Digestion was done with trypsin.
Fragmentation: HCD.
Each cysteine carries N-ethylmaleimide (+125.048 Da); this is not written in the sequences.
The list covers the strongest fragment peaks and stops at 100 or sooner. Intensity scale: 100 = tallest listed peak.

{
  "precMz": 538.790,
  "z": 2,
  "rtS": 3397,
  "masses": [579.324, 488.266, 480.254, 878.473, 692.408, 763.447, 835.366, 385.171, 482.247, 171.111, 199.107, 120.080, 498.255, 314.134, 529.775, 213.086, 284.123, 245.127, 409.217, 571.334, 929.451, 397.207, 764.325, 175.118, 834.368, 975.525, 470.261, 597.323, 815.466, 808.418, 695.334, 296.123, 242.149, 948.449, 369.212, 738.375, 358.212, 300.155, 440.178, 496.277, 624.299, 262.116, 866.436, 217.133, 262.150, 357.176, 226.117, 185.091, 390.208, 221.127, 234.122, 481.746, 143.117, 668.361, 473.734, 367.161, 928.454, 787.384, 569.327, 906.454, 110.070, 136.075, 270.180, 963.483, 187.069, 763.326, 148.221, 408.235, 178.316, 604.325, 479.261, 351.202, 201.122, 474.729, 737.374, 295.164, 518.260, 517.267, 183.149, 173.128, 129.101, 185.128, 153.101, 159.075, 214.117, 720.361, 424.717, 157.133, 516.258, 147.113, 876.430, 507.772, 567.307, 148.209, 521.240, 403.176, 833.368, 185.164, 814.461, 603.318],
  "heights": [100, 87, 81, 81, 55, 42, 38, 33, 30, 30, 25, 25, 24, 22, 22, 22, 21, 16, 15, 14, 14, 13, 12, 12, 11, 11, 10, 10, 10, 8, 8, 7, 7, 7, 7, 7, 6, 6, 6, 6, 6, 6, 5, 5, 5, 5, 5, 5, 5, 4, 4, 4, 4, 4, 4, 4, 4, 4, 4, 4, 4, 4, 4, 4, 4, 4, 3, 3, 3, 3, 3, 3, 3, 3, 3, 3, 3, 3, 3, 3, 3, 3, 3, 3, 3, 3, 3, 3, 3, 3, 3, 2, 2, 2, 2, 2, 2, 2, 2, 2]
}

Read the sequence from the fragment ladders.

The neutral mass calculated from the precursor m/z 538.790 and charge 2+ is 1075.565 Da.

y series, read from the C-terminus, beginning at water plus a proton (19.018):
y1 175.118: +156.100 = R
y2 262.150: +87.032 = S
y3 409.217: +147.067 = F
y4 480.254: +71.037 = A
y5 579.324: +99.070 = V
y6 692.408: +113.084 = L/I
y7 763.447: +71.039 = A
y8 878.473: +115.026 = D
y9 975.525: +97.052 = P
End of the y ladder to MH+: 101.05 = T

The b series goes from the N-terminus, and its starting value is a proton (1.007):
b2 199.107: +198.100 = a gap (could be P + T, in either order)
b3 314.134: +115.027 = D
b4 385.171: +71.037 = A
b5 498.255: +113.084 = L/I
b6 597.323: +99.068 = V
b7 668.361: +71.038 = A
What is left from the last b ion to MH+ less water: 390.20 = a gap that this step does not resolve

Peptide: TPDALVAFSR | calculated mass: 1075.566 Da. Note that the steps do not separate L from I.

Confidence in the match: firm
What each peak is: 175.118 [y1], 262.150 [y2], 409.217 [y3], 480.254 [y4], 579.324 [y5], 692.408 [y6], 763.447 [y7], 878.473 [y8], 975.525 [y9], 488.266 [y9++], 199.107 [b2], 314.134 [b3], 385.171 [b4], 498.255 [b5], 597.323 [b6], 668.361 [b7], 245.127 [y2-NH3], 479.261 [y9-H2O++], 296.123 [b3-H2O], 367.161 [b4-H2O], 171.111 [a2], 357.176 [a4], 470.261 [a5], 569.327 [a6], 157.133 [int(AL-CO)], 159.075 [int(DA-CO)], 185.091 [int(PD-CO)], 185.128 [int(AL)], 187.069 [int(DA)], 213.086 [int(PD)], 284.123 [int(PDA)], 300.155 [int(DAL)], 397.207 [int(PDAL)], 496.277 [int(PDALV)], 120.080 [imm. F]